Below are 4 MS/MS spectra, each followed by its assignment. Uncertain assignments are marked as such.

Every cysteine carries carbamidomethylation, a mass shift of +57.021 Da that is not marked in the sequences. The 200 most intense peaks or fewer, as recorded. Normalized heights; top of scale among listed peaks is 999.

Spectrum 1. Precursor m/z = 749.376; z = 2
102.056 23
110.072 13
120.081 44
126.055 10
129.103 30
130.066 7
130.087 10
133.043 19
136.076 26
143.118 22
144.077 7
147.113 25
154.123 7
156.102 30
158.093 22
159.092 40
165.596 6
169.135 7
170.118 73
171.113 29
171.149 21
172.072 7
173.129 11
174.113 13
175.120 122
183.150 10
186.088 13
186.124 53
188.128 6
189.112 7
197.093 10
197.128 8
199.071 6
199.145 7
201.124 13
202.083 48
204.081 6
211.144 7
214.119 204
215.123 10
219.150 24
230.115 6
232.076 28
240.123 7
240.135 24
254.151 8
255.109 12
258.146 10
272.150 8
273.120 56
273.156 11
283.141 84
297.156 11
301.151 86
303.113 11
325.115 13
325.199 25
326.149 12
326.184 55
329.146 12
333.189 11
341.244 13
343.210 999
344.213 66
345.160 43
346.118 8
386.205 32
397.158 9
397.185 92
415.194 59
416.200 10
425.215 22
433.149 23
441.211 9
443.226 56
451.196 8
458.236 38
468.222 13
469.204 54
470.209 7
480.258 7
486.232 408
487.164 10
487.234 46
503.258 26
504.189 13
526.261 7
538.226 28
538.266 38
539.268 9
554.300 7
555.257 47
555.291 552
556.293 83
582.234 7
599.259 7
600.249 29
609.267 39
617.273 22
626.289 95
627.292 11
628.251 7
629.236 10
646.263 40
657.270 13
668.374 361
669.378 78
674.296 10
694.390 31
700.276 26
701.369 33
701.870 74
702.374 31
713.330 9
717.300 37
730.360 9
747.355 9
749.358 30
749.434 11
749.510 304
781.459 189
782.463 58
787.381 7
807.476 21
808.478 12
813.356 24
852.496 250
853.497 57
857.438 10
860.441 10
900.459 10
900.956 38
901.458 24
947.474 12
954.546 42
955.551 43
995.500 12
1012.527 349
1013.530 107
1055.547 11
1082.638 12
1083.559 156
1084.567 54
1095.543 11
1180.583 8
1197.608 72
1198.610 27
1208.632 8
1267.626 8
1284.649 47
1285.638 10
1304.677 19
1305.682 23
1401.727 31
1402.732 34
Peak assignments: y1 +R (175.120); y3 +PA (343.210); y4 +D (458.236); y5 +P (555.291); y6 +L (668.374); y7 +L (781.459); y8 +A (852.496); y9 +C (1012.527); y10 +A (1083.559); y11 +N (1197.608); y12 +S (1284.649); b2 +(+43.01)-GL (214.119); b3 +S (301.151); b4 +N (415.194); b5 +A (486.232); b6 +C (646.263); b7 +A (717.300); y1-NH3 (158.093); y3-H2O (325.199); y3-NH3 (326.184); y4-NH3 (441.211); y5-NH3 (538.266); y9-NH3 (995.500); y11-NH3 (1180.583); b3-H2O (283.141); b4-H2O (397.185); b5-H2O (468.222); b5-NH3 (469.204); b6-H2O (628.251); b6-NH3 (629.236); b7-NH3 (700.276); b8-NH3 (813.356); a2 (186.124); a3 (273.156); int(LS-CO) (173.129); int(LP-CO) (183.150); int(NA) (186.088); int(LS) (201.124); int(SN) (202.083); int(AC-CO) (204.081); int(LP) (211.144); int(AC) (232.076); int(SNA-H2O) (255.109); int(SNA) (273.120); int(ACA) (303.113); int(CAL) (345.160); int(NAC) (346.118); int(LSNA) (386.205); int(ACAL) (416.200); int(SNAC) (433.149); immonium C(cam) (133.043); b2 M+1 (215.123); y3 M+1 (344.213); b5-NH3 M+1 (470.209); b5 M+1 (487.234); y5-NH3 M+1 (539.268); y5 M+1 (556.293); y6 M+1 (669.378); y7 M+1 (782.463); y8 M+1 (853.497); y9 M+1 (1013.530); y10 M+1 (1084.567); y11 M+1 (1198.610)
Peptide matches: {"(+43.01)-GLSNACALLPDPAR": 0.80}

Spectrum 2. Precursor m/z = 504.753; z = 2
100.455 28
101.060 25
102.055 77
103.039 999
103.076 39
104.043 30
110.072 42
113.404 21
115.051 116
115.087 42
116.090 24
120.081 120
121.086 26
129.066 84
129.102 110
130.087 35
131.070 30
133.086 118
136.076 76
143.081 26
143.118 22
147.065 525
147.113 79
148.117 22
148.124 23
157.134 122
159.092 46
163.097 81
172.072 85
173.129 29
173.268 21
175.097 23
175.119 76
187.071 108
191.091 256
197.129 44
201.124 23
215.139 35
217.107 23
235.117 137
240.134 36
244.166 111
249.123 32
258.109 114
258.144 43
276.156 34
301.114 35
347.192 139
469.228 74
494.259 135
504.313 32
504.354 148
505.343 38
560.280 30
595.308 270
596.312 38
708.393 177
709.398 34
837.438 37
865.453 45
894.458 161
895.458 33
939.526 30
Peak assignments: y1 +K (147.113); y2 +E (276.156); y3 +A (347.192); y4 +F (494.259); y5 +T (595.308); y6 +I (708.393); y7 +E (837.438); y8 +G (894.458); b1 +(+43.01)-A (115.051); b2 +G (172.072); b3 +E (301.114); y1-H2O (129.102); y1-NH3 (130.087); y2-H2O (258.144); immonium E (102.055); immonium F (120.081); immonium F M+1 (121.086); y1 M+1 (148.117); y5 M+1 (596.312); y6 M+1 (709.398); y8 M+1 (895.458)
Peptide matches: {"(+43.01)-AGEITFAEK": 0.85}
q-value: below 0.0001

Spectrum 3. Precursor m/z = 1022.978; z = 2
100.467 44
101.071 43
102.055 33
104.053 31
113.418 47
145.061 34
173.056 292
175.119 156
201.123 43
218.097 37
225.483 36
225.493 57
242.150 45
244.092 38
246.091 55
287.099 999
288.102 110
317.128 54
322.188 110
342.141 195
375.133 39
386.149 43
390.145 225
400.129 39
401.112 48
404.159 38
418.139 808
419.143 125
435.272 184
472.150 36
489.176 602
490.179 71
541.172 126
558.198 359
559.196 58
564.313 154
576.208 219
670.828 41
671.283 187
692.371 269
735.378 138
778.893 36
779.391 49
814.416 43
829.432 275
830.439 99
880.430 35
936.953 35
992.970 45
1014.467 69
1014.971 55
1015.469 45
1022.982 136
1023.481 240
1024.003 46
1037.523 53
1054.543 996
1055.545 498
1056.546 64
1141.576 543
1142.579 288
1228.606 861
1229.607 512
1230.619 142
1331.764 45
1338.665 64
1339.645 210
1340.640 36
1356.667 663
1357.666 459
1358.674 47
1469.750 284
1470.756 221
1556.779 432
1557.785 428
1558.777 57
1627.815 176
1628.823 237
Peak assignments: y1 +R (175.119); y2 +F (322.188); y3 +L (435.272); y4 +E (564.313); y5 +Q (692.371); y6 +H (829.432); y8 +PQ (1054.543); y9 +S (1141.576); y10 +S (1228.606); y11 +Q (1356.667); y12 +L (1469.750); y12++ (735.378); y13 +S (1556.779); y13++ (778.893); y14 +A (1627.815); y14++ (814.416); y16++ +NM (936.953); b1 +(+43.01)-E (173.056); b2 +N (287.099); b3 +M (418.139); b4 +A (489.176); b5 +S (576.208); y8-NH3 (1037.523); y11-H2O (1338.665); y11-NH3 (1339.645); b3-H2O (400.129); b3-NH3 (401.112); b4-NH3 (472.150); b5-H2O (558.198); b6-H2O (671.283); a1 (145.061); a3 (390.145); precursor-NH3++ (1014.467); precursor++ (1022.982); int(SL) (201.123); int(NM-CO) (218.097); int(LQ) (242.150); int(NM) (246.091); int(NMA) (317.128); int(NMAS) (404.159); immonium Q (101.071); immonium E (102.055); immonium M (104.053); b2 M+1 (288.102); b3 M+1 (419.143); b4 M+1 (490.179); b5-H2O M+1 (559.196); y13++ M+1 (779.391); y6 M+1 (830.439); precursor-NH3++ M+1 (1014.971); precursor-NH3++ M+2 (1015.469); precursor++ M+1 (1023.481); y8 M+1 (1055.545); y8 M+2 (1056.546); y9 M+1 (1142.579); y10 M+1 (1229.607); y10 M+2 (1230.619); y11-NH3 M+1 (1340.640); y11 M+1 (1357.666); y11 M+2 (1358.674); y12 M+1 (1470.756); y13 M+1 (1557.785); y13 M+2 (1558.777); y14 M+1 (1628.823)
Peptide matches: {"(+43.01)-ENMASLQSSPQHQELFR": 0.90}
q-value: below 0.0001

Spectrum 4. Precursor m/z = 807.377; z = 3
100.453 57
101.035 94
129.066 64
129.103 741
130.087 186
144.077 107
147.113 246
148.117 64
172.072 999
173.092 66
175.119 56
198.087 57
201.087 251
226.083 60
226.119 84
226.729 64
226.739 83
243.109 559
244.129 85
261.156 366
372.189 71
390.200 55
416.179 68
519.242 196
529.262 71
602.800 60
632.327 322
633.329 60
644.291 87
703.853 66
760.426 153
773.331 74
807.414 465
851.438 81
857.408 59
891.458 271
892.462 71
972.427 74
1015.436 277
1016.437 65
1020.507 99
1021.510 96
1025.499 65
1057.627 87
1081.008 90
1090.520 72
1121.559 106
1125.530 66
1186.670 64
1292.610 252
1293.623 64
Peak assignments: y1 +K (147.113); y2 +N (261.156); y3 +E (390.200); y4 +E (519.242); y5 +L (632.327); y6 +K (760.426); y7 +M (891.458); y8 +E (1020.507); y9 +T (1121.559); y11 +GN (1292.610); b1 +(+43.01)-G (101.035); b2 +A (172.072); b3 +A (243.109); b10 (1015.436); y1-H2O (129.103); y1-NH3 (130.087); y2-NH3 (244.129); y3-H2O (372.189); y19-NH3++ (1081.008); a2 (144.077); int(AE-CO) (173.092); int(AE) (201.087); int(DGDK) (416.179); y1 M+1 (148.117); y5 M+1 (633.329); y7 M+1 (892.462); b10 M+1 (1016.437); y8 M+1 (1021.510); y11 M+1 (1293.623)
Peptide matches: {"(+43.01)-GAAEDGDKLDIGNTEMKLEENK": 0.90}
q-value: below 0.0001

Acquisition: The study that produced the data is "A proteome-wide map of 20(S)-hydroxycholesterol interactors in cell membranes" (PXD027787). The sample derives from Mus musculus. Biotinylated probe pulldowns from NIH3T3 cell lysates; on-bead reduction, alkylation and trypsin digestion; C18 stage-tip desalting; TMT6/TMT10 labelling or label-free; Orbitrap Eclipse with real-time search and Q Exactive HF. Experimental condition: strain: NIH3T3; material: cell lysate; extract: biotinylated 20(S)-hydroxycholesterol probe pulldown. The enzyme used for digestion was trypsin. The technique used to fragment the peptides was HCD.